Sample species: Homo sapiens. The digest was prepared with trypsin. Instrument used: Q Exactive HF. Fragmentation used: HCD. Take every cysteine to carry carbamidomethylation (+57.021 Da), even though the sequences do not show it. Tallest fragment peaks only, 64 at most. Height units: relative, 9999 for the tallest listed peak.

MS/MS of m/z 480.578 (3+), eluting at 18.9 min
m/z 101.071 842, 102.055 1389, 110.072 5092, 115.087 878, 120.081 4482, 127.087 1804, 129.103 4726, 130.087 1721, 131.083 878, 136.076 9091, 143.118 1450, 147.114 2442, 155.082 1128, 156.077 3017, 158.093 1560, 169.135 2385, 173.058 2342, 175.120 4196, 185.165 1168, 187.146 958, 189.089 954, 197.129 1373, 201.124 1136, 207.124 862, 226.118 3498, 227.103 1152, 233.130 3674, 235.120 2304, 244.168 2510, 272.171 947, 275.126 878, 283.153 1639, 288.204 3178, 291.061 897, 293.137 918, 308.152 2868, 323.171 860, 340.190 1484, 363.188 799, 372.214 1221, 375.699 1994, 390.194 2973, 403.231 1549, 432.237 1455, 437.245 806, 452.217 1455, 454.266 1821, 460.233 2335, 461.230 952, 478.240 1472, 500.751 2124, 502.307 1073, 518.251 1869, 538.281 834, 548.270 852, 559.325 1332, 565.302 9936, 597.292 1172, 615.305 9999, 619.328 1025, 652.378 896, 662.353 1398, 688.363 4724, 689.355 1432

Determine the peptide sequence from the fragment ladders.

The precursor's neutral mass is 1438.712 Da, given m/z 480.578 and charge 3+.

The y series goes from the C-terminus, and its starting value is water plus a proton (19.018):
y1 156.077: +137.059 = H
y2 293.137: +137.060 = H
y3 390.194: +97.057 = P
y4 461.230: +71.036 = A
y5 518.251: +57.021 = G
y6 615.305: +97.054 = P
From the final y ion to the full peptide (MH+): 824.41 = a gap (residues unknown)

b series, N-terminal end first, starting from the mass of a proton (1.007):
b(n) 340.190: +339.183 = a gap (residues unknown)
b(n) 437.245: +97.055 = P
b(n) 565.302: +128.057 = Q
b(n) 662.353: +97.051 = P

From b 662.353, y 615.305 and the neutral mass: 163.07 = Y

Sequence with mass gaps: {339.183}PQPYPGAPHH.

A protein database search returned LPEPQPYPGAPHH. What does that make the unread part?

The gap of 339.183 is LPE, calculated 339.179.
The peptide's calculated mass is 1438.699 Da.

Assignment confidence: near certain, 99%
Fragment matches:
156.08,y1
293.14,y2
390.19,y3
461.23,y4
518.25,y5
615.31,y6
308.15,y6^2
340.19,b3
437.25,b4
565.30,b5
662.35,b6
275.13,y2-H2O
548.27,b5-NH3
452.22,internal PEPQ
460.23,internal PGAPH
101.07,Q immonium
102.06,E immonium
110.07,H immonium
136.08,Y immonium